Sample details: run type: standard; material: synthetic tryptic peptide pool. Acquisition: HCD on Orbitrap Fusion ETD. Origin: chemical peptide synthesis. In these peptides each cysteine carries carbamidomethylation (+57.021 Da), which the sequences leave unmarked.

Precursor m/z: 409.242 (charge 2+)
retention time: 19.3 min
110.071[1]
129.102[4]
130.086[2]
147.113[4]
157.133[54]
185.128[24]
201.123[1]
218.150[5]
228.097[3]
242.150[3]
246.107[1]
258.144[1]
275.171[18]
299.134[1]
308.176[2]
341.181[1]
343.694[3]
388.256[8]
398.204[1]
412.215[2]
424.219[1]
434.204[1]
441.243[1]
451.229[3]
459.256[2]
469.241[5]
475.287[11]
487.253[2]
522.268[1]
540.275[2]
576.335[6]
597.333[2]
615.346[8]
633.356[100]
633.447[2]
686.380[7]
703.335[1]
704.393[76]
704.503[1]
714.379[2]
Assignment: LAGTSLGAK
Confidence: high
Mods: none | Intensity explained: 92% | Observed mass: 816.469 Da | Order not shown by the fragments: none
Ion assignments: y1-H2O (129.102), y1-NH3 (130.086), y1 (147.113), a2 (157.133), b2 (185.128), y2-NH3 (201.123), y2 (218.150), int(GTS-H2O) (228.097), b3 (242.150), int(GTS) (246.107), y3-NH3 (258.144), y3 (275.171), y7-H2O²⁺ (308.176), y8-H2O²⁺ (343.694), y4 (388.256), b5-H2O (412.215), y5 (475.287), y6 (576.335), y7-H2O (615.346), y7 (633.356), y8-H2O (686.380), y8 (704.393)